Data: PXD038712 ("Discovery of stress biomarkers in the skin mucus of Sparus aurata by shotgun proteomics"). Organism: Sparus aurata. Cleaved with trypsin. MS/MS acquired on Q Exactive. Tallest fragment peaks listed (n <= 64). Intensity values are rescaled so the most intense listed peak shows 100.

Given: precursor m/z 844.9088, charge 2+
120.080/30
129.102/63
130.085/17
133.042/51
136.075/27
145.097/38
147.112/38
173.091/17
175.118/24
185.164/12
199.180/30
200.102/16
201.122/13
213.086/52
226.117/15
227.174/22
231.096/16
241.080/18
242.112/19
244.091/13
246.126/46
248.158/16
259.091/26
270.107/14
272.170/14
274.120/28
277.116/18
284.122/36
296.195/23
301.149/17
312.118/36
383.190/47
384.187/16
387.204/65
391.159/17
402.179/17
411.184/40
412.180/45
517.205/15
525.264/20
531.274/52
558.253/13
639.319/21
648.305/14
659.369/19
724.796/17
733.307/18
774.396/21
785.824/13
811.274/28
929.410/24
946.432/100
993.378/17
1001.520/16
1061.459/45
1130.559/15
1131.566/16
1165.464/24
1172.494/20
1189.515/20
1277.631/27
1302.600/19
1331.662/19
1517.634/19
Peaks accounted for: y1 +K 147.11 | y5 648.31 | y8 +PSN 946.43 | y9 +D 1061.46 | y10 +Q 1189.52 | y11 +L 1302.60 | b2 +LL 227.17 | b3 +C(+57.02) 387.20 | y1-H2O 129.10 | y1-NH3 130.09 | y8-NH3 929.41 | y10-NH3 1172.49 | a2 199.18 | int C(+57.02)LQ 402.18 | int C(+57.02)LQD 517.21 | immonium C(cam) 133.04
Likeliest peptide: LLC(+57.02)LQDPSNSNNWK, probability 0.99
Modifications: carbamidomethylation on C3; Formula: C72H113N21O24S; Precursor mass error: +2.5 ppm; Explained intensity: 33%; Protein's organism: Sparus aurata; Measured neutral mass: 1687.803 Da